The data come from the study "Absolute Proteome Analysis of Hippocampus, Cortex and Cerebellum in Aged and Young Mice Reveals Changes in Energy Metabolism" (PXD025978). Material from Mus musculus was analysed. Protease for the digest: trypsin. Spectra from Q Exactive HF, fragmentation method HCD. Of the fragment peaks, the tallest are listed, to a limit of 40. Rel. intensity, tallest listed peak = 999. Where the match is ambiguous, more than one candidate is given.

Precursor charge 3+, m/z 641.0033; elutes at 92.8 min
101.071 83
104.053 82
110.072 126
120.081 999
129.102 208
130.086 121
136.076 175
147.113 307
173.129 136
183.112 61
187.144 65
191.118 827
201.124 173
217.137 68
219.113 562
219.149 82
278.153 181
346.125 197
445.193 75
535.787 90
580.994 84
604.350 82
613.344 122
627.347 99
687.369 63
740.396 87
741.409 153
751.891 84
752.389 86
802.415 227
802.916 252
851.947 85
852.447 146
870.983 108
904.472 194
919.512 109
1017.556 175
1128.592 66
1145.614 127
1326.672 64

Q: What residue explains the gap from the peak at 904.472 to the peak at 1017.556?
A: The gap comes to 113.084. The residue that fits is leucine or isoleucine (L/I), residue mass 113.084.

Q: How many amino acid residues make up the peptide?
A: The peptide has 16 residues.

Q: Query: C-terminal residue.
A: Lysine, K.

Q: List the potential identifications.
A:
#1 AFVTEDIQLYHNLVMK (99%)

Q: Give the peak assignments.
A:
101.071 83 imm(Q)
104.053 82 imm(M)
110.072 126 imm(H)
120.081 999 imm(F)
129.102 208 y1-H2O+
130.086 121 y1-NH3+
136.076 175 imm(Y)
147.113 307 y1+
173.129 136 VT-CO internal
183.112 61 VT-H2O internal
187.144 65 ?
191.118 827 a2+
201.124 173 VT internal
217.137 68 ?
219.113 562 b2+
219.149 82 ?
278.153 181 y2+
346.125 197 TED internal
445.193 75 VTED internal
535.787 90 ?
580.994 84 ?
604.350 82 y5+
613.344 122 ?
627.347 99 ?
687.369 63 y11++
740.396 87 ?
741.409 153 y6+
751.891 84 y12++
752.389 86 y12++ isotope
802.415 227 y13++
802.916 252 y13++ isotope
851.947 85 y14++
852.447 146 y14++ isotope
870.983 108 ?
904.472 194 y7+
919.512 109 ?
1017.556 175 y8+
1128.592 66 y9-NH3+
1145.614 127 y9+
1326.672 64 ?

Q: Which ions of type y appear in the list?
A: y1, y2, y5, y6, y7, y8, y9, y11, y12, y13 and y14.

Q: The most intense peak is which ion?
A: What appears at m/z 120.081 is imm(F), namely the immonium ion of phenylalanine.

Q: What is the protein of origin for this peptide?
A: Selenoprotein M (Selenom, Q8VHC3), residues 58 to 73.

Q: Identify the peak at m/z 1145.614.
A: Assignment for m/z 1145.614: y9+, i.e. the last 9 residues (QLYHNLVMK), charge 1+.